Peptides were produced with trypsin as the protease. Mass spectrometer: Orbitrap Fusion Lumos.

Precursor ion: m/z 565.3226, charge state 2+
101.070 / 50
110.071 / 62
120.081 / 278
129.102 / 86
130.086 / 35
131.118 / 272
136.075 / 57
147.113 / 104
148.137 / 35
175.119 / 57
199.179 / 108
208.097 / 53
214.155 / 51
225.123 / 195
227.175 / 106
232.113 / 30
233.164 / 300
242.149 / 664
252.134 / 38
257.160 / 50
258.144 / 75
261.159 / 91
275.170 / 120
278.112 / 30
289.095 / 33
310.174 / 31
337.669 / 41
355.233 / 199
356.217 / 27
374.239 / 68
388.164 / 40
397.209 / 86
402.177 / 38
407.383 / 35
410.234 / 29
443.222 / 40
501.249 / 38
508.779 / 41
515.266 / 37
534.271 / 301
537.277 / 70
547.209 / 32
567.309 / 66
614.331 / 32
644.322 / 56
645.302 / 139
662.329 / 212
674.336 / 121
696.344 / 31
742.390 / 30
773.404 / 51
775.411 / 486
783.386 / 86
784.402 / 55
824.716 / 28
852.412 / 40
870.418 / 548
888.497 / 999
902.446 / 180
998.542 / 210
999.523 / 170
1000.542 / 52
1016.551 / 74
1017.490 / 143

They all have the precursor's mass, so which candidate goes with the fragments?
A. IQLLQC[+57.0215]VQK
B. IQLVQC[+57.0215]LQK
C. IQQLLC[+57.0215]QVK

Candidate A, IQLLQC[+57.0215]VQK.

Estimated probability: 0.99
Fragment ions: 101.070 (Imm-Q); 129.102 (y1-H2O); 130.086 (y1-NH3); 147.113 (y1); 199.179 (int LL-CO); 214.155 (a2); 225.123 (b2-NH3); 227.175 (int LL); 242.149 (b2); 257.160 (y2-H2O); 258.144 (y2-NH3); 275.170 (y2); 289.095 (int QC[+57.0215]); 355.233 (b3); 374.239 (y3); 388.164 (int QC[+57.0215]V); 402.177 (int LQC[+57.0215]); 501.249 (int LQC[+57.0215]V); 508.779 (y8²⁺); 515.266 (int LLQC[+57.0215]); 534.271 (y4); 645.302 (y5-NH3); 662.329 (y5); 775.411 (y6); 888.497 (y7); 999.523 (y8-NH3); 1016.551 (y8)